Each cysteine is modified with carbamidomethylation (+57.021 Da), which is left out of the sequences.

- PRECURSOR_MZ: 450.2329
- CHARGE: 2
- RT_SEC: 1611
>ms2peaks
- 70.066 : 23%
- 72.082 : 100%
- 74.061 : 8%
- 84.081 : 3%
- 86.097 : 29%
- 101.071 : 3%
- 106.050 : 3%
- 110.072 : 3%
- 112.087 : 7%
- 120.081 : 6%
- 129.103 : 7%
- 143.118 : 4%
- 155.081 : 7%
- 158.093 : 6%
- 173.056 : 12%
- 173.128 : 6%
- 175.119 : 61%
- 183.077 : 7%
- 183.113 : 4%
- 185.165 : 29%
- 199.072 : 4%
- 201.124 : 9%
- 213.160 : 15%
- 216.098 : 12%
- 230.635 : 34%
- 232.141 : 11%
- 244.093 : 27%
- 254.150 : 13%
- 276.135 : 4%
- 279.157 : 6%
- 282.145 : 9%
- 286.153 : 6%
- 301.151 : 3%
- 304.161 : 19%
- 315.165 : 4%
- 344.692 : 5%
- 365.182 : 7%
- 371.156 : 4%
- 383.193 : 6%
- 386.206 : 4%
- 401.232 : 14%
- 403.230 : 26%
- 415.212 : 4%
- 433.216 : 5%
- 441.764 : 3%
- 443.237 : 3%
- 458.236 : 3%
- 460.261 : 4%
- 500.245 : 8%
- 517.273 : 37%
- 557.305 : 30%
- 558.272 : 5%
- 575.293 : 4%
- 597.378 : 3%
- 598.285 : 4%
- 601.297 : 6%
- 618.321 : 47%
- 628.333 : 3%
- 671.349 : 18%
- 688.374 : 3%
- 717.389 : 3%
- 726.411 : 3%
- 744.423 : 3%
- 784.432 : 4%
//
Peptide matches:
- [Gln->pyro-Glu]-QAVTNVER: 99%
Mods: cyclisation to pyroglutamate on the N-terminus
Chemical formula: C37H62N12O14
Explained intensity: 55%
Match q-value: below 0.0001
Protein: Chaperone protein DnaK (dnaK, Q0RBC4)
Observed mass: 898.451 Da
Residues the ladder does not order: Q1-A2
Explained peaks: imm(V) = 72.082 | imm(T) = 74.061 | imm(Q) = 101.071 | imm(R-NH3) = 112.087 | a2 = 155.081 | y1-NH3 = 158.093 | int VT-CO = 173.128 | y1 = 175.119 | b2 = 183.077 | int VT-H2O = 183.113 | int VT = 201.124 | int TN = 216.098 | a3 = 254.150 | b3 = 282.145 | y2-H2O = 286.153 | y5-NH3++ = 301.151 | y2 = 304.161 | int VTN = 315.165 | b4-H2O = 365.182 | b4 = 383.193 | y3-NH3 = 386.206 | y3 = 403.230 | y4-NH3 = 500.245 | y4 = 517.273 | y5-NH3 = 601.297 | y5 = 618.321 | y6 = 717.389

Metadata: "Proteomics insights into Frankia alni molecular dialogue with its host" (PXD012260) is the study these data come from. In terms of species, the sample is from Frankia alni ACN14a. Sample conditions: strain: ACN14a. Digest: trypsin. The data come from Q Exactive.